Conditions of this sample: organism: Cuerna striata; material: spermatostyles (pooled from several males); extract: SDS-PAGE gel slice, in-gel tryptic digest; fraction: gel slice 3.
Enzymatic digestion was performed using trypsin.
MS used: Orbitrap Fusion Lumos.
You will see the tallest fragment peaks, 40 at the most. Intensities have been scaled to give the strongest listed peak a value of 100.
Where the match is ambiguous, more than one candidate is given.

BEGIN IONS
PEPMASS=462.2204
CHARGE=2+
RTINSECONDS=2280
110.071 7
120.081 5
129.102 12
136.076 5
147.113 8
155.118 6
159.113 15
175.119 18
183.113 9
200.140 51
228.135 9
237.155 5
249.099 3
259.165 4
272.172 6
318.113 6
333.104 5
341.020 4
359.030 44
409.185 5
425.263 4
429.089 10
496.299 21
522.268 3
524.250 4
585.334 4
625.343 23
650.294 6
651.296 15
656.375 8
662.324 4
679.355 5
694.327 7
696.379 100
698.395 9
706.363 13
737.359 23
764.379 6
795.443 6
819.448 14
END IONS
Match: TQDAMMVK
Confidence in the match: fairly high, 90%
PTMs: none
Chemical formula: C37H66N10O13S2
Bonds covered: 2 of 7
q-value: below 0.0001
From protein: Uncharacterized protein (g.16850, A0A1B6FCE2)
Measured neutral mass: 922.426 Da
Residues the ladder does not order: T1-Q2, D3-V7
Assignments:
mz,ion
129.102,y1-H2O+
147.113,y1+
694.327,y6+
Probable co-eluting peptide: EHAALEPR (2+, m/z 461.74): y1+ 175.119, y2+ 272.172, b4+ 409.185, b5+ 522.268, y5+ 585.334, y6+ 656.375